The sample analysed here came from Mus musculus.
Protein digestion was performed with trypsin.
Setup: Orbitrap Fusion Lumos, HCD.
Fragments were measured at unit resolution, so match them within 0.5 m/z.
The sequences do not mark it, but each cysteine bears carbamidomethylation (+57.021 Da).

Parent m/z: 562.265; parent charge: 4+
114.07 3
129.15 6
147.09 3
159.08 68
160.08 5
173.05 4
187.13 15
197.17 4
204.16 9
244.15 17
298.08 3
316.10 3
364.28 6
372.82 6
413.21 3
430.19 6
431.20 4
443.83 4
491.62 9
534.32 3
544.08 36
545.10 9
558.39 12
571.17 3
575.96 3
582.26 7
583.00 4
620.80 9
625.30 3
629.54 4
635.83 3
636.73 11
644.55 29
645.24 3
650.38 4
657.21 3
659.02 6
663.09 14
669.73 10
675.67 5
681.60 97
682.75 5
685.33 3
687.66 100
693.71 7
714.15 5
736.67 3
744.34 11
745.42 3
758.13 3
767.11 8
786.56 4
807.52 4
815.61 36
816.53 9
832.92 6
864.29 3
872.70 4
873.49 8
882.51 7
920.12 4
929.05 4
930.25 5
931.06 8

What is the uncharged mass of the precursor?
The value is 2245.031 Da, the product of (m/z − 1.00728) and 4.

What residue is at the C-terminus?
That is lysine (K).

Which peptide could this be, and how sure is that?
1. SVEADDPFKDRELPGCPEGK, probability 98%

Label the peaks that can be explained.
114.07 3 n/a
129.15 6 y(1)-H2O
147.09 3 y(1)
159.08 68 a(2)
160.08 5 n/a
173.05 4 n/a
187.13 15 b(2)
197.17 4 n/a
204.16 9 y(2)
244.15 17 n/a
298.08 3 n/a
316.10 3 n/a
364.28 6 n/a
372.82 6 n/a
413.21 3 y(4)-NH3
430.19 6 y(4)
431.20 4 n/a
443.83 4 n/a
491.62 9 n/a
534.32 3 n/a
544.08 36 y(14)(3+) or b(10)-H2O(2+)
545.10 9 n/a
558.39 12 n/a
571.17 3 n/a
575.96 3 n/a
582.26 7 n/a
583.00 4 n/a
620.80 9 n/a
625.30 3 n/a
629.54 4 n/a
635.83 3 n/a
636.73 11 n/a
644.55 29 y(17)(3+)
645.24 3 n/a
650.38 4 n/a
657.21 3 n/a
659.02 6 n/a
663.09 14 n/a
669.73 10 n/a
675.67 5 n/a
681.60 97 b(18)(3+) or y(18)-H2O(3+)
682.75 5 n/a
685.33 3 n/a
687.66 100 y(18)(3+)
693.71 7 n/a
714.15 5 n/a
736.67 3 n/a
744.34 11 y(7)
745.42 3 y(7) iso1
758.13 3 n/a
767.11 8 y(13)(2+)
786.56 4 n/a
807.52 4 n/a
815.61 36 y(14)(2+)
816.53 9 n/a
832.92 6 n/a
864.29 3 n/a
872.70 4 n/a
873.49 8 n/a
882.51 7 n/a
920.12 4 n/a
929.05 4 n/a
930.25 5 n/a
931.06 8 n/a

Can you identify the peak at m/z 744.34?
mz=744.34; ion=y(7); description=the last 7 residues (PGCPEGK), charge 1+

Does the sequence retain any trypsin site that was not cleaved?
2 found, after K9 and R11.

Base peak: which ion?
It is y(18)(3+) at m/z 687.66: the last 18 residues (EADDPFKDRELPGCPEGK), charge 3+.

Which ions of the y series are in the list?
y1, y2, y4, y7, y13, y14, y17 and y18.